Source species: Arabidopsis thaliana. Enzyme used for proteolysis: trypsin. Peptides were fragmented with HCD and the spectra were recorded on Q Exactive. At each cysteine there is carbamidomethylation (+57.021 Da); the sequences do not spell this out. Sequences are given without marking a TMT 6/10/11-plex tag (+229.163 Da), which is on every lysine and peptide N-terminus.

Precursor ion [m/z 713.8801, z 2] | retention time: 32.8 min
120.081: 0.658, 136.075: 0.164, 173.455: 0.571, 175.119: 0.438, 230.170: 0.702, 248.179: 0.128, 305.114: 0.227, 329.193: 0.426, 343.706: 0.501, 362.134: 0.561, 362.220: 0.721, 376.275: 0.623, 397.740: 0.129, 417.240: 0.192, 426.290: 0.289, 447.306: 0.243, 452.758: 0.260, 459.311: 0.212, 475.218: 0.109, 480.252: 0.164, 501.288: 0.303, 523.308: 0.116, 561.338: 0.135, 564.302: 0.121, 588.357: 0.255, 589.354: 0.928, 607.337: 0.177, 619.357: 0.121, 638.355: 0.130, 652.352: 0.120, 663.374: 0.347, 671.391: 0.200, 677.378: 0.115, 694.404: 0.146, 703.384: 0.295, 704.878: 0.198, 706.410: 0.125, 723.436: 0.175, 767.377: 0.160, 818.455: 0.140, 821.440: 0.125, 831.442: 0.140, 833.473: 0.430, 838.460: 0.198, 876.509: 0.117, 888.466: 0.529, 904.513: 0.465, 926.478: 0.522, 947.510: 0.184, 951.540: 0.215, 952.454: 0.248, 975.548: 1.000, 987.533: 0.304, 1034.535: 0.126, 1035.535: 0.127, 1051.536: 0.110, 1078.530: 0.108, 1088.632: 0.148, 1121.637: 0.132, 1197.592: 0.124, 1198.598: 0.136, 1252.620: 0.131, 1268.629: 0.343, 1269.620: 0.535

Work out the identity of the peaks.
  120.08 imm(F)
  175.12 y_1
  230.17 cleaved tag
  480.25 y_4
  501.29 b_3
  671.39 b_5
  704.88 prec-H2O 2+
  818.46 b_6
  926.48 y_8
  947.51 b_7
  1034.54 b_8
  1035.54 b_8 isotope
  1252.62 b_10

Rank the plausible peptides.
#1 GVDGLFESFAR, probability 99%

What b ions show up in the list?
b3, b5, b6, b7, b8 and b10.

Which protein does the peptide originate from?
Exocyst complex component SEC10a (SEC10a, X5JA13), residues 138 to 148; the same sequence is also encoded elsewhere (other genes: 6).

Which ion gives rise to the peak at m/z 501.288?
What appears at m/z 501.288 is b_3, namely the first 3 residues (GVD), charge 1+.